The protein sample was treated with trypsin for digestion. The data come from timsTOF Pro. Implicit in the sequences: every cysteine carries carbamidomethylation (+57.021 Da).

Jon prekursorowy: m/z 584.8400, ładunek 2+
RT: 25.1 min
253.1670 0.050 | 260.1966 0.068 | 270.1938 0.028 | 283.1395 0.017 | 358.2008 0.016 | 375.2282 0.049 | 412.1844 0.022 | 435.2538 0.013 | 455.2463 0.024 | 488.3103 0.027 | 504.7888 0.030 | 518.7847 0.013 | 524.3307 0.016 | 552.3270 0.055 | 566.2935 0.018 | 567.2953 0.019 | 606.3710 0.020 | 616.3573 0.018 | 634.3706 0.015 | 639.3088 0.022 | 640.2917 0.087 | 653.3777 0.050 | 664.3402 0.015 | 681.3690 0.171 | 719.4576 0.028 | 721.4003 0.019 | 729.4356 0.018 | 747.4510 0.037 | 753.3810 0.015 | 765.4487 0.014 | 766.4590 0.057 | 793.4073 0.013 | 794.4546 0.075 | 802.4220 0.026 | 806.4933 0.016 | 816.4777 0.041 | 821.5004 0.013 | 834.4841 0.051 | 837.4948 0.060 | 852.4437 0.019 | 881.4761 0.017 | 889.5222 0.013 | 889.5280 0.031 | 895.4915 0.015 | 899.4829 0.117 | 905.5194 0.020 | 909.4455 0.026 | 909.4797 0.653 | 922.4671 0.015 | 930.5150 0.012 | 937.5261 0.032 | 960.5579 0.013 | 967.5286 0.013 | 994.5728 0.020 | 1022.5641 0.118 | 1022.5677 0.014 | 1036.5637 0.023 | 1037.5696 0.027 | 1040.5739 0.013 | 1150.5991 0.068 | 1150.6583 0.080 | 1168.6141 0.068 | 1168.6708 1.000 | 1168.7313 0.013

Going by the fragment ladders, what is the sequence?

Precursor neutral mass is 1167.665 Da (m/z 584.8400, charge state 2+).

We read the y series from the C-terminus, starting from water plus a proton (19.018):
y2 260.1966: +241.1788 = tentatively K + L/I, order unknown
y3 375.2282: +115.0316 = D
y4 488.3103: +113.0821 = L/I
y ion 802.4220: +314.1117 = residues left unassigned
y ion 899.4829: +97.0609 = P
How far from the last y ion to MH+? 269.19 = tentatively L/I + R, order unknown

We read the b series from the N-terminus, starting from a proton (1.007):
b2 270.1938: +269.1865 = tentatively L/I + R, order unknown
b ion 552.3270: +282.1332 = residues left unassigned
b ion 681.3690: +129.0420 = E
b ion 794.4546: +113.0856 = L/I
b ion 909.4797: +115.0251 = D
b ion 1022.5641: +113.0844 = L/I
(MH+ - H2O) less the final b ion: 128.10 = K

Across the two ladders, b 552.3270 to the complement of y 802.4220: 185.07 = tentatively A + N, or G + Q, order unknown

So far the sequence reads <269.1865>P<185.07>ELDLK, with masses in place of the unread parts. L is written for L/I.

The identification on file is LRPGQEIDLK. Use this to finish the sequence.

269.1865 = LR (calculated 269.185)
185.07 = GQ (calculated 185.080)
Peptide mass: 1167.661 Da (calculated).

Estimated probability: 99%
Peak identities: 260.1966 = y2+ +LK, 375.2282 = y3+ +D, 488.3103 = y4+ +I, 802.4220 = y7+ +GQE, 899.4829 = y8+ +P, 270.1938 = b2+ +LR, 552.3270 = b5+ +PGQ, 681.3690 = b6+ +E, 794.4546 = b7+ +I, 909.4797 = b8+ +D, 455.2463 = b8++, 1022.5641 = b9+ +L, 358.2008 = y3-NH3+, 881.4761 = y8-H2O+, 1037.5696 = y9-H2O+, 253.1670 = b2-NH3+, 664.3402 = b6-NH3+, 524.3307 = a5+, 653.3777 = a6+, 766.4590 = a7+, 994.5728 = a9+, 1168.6708 = prec+, 283.1395 = internal-PGQ, 412.1844 = internal-PGQE, 640.2917 = internal-PGQEID